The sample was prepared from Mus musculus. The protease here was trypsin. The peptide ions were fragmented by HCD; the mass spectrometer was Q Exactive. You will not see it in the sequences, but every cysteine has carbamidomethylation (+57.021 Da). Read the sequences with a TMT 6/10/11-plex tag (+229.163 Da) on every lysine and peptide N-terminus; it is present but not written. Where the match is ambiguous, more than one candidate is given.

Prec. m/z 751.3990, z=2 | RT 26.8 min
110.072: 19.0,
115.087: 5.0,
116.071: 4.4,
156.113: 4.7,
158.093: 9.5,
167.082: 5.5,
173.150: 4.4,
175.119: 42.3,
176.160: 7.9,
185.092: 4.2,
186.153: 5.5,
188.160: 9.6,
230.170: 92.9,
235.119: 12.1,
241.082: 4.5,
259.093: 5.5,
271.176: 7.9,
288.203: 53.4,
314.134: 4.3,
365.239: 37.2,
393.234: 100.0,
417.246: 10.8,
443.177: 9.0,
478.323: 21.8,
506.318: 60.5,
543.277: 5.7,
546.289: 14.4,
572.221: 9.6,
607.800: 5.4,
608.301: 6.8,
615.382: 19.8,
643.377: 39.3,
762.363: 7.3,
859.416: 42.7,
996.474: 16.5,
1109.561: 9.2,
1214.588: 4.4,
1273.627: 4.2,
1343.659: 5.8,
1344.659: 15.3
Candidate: YIHPSEEELR
Conf.: high, 99%
Chemical formula: C64[13C]4H105N16[15N]O21
Precursor error: +3.9 ppm
Bonds covered: 8 of 9
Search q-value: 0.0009
Protein: Transmembrane protein 161A (Tmem161a, Q8VCA6)
Taxon: Mus musculus
Measured neutral mass: 1500.783 Da
Order not fixed by the main ion series: S5-E6
Peaks accounted for: 393.234 b1, 230.170 tag ion, 506.318 b2, 288.203 y2, 859.416 y7, 175.119 y1, 643.377 b3, 365.239 a1, 478.323 a2, 615.382 a3, 110.072 immonium H, 996.474 y8, 546.289 y4, 235.119 int(HP), 417.246 y3, 572.221 int(PSEEE), 158.093 y1-NH3, 1109.561 y9, 443.177 int(PSEE), 271.176 y2-NH3, 762.363 y6, 608.301 b8++ isotope, 543.277 b7++, 167.082 int(PS-H2O), 259.093 int(EE), 607.800 b8++, 241.082 int(EE-H2O), 1214.588 b8, 314.134 int(PSE), 185.092 int(PS)